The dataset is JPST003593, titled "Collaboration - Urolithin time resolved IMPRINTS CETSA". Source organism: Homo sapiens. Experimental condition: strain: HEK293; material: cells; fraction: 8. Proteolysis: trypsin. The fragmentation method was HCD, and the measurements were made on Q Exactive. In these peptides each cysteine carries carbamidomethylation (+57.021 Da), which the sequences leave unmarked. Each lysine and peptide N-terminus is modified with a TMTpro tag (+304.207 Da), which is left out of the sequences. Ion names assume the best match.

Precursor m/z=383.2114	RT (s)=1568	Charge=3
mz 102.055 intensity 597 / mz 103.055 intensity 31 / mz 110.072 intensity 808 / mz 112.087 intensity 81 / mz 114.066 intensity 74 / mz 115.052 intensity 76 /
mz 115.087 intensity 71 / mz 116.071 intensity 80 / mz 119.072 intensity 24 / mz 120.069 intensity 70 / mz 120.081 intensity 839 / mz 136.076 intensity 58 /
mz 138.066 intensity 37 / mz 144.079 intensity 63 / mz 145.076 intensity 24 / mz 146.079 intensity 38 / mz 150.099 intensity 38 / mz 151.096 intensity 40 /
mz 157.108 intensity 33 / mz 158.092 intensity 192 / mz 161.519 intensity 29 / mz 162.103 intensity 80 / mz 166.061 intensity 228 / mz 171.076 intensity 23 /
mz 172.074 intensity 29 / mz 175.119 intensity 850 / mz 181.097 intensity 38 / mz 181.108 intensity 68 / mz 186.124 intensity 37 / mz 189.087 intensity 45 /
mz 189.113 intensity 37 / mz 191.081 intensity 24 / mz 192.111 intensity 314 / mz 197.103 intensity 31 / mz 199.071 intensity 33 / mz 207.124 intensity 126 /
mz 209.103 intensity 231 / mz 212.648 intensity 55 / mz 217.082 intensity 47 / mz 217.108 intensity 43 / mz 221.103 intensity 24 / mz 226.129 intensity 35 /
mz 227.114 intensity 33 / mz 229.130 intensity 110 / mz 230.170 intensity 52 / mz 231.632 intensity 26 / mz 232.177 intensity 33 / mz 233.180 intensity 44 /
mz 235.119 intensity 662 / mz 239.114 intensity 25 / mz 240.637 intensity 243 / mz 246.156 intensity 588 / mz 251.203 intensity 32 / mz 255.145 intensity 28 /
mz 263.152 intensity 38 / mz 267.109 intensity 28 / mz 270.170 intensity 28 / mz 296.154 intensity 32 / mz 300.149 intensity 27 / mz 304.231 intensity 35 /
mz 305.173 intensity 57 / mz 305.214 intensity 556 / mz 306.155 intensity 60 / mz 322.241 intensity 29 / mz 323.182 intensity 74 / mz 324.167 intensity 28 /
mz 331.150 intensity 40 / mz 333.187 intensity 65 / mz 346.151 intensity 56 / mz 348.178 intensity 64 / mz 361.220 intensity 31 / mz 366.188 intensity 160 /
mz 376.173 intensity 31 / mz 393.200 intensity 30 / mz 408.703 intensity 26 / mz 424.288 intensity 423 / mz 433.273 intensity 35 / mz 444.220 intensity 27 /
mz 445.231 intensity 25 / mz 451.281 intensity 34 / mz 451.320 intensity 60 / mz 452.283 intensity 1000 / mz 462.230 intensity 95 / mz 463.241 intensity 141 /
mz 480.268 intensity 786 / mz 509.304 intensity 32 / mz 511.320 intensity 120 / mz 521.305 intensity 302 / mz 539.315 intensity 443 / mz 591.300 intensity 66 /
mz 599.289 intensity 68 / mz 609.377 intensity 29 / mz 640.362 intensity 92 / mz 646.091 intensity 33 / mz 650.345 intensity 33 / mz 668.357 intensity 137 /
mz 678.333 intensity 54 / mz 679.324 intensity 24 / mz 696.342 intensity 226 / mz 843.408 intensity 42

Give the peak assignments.
| m/z | ion |
|---|---|
| 102.055 | imm E |
| 110.072 | imm H |
| 112.087 | imm R-17 |
| 120.081 | imm F |
| 157.108 | y1-18 |
| 158.092 | y1-17 |
| 175.119 | y1 |
| 181.108 | int. HA-28 |
| 189.087 | int. SE-28 |
| 192.111 | y3^2 |
| 199.071 | int. SE-18 |
| 207.124 | int. PH-28 |
| 209.103 | int. HA |
| 217.082 | int. SE |
| 229.130 | y2-17 |
| 235.119 | int. PH |
| 240.637 | y4^2 |
| 246.156 | y2 |
| 296.154 | y5-18^2 |
| 305.214 | cleaved tag |
| 306.155 | int. PHA |
| 366.188 | y3-17 |
| 424.288 | a1 |
| 452.283 | b1 |
| 463.241 | y4-17 |
| 480.268 | y4 |
| 511.320 | a2 |
| 521.305 | b2-18 |
| 539.315 | b2 |
| 591.300 | y5-18 |
| 640.362 | a3 |
| 650.345 | b3-18 |
| 668.357 | b3 |
| 678.333 | y6-18 |
| 696.342 | y6 |

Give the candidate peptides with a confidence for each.
FSEPHAR
Posterior probability: 0.99
Not ruled out: none found

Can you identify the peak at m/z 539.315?
At m/z 539.315 the ion is b2, which denotes the first 2 residues (FS), charge 1+.

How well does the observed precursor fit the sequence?
m/z calculated: 383.2108. Resulting error: +1.5 ppm.

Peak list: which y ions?
y1, y2, y3, y4 and y6.